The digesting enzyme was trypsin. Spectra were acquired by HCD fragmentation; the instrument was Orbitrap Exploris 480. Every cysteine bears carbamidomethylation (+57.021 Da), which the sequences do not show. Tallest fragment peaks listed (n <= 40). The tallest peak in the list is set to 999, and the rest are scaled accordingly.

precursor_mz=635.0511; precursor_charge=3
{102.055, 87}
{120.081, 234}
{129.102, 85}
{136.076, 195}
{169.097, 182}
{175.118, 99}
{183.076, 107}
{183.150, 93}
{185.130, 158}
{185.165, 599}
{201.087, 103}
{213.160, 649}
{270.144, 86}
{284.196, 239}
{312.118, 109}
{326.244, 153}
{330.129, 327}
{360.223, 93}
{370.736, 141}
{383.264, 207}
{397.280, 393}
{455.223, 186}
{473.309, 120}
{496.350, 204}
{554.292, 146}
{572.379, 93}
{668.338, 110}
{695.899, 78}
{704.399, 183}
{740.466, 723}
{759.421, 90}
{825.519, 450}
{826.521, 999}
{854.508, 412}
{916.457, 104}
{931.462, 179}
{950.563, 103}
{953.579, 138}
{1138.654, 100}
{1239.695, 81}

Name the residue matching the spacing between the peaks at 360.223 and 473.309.
The separation is 113.086, consistent with leucine or isoleucine (L/I) at residue mass 113.084.

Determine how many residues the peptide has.
It has 21 residues.

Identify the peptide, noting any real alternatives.
IVIAVPATGGAVNPAVLAAAK
Assignment confidence: very high

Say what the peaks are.
129.102 = y1-H2O; 169.097 = internal-PA; 185.130 = internal-IA; 185.165 = a2; 213.160 = b2; 270.144 = internal-PAT; 284.196 = internal-VIA; 326.244 = b3; 360.223 = y4; 370.736 = y8++; 383.264 = internal-VIAV; 397.280 = b4; 455.223 = internal-PATGGA; 473.309 = y5; 496.350 = b5; 572.379 = y6; 704.399 = y16++; 740.466 = y8; 854.508 = y9; 950.563 = b11; 953.579 = y10; 1138.654 = y13; 1239.695 = y14

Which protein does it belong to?
Histidinol dehydrogenase (hisD, Q1MLP6, Rhizobium johnstonii), residues 157 to 177; it is shared, with other genes numbering 1.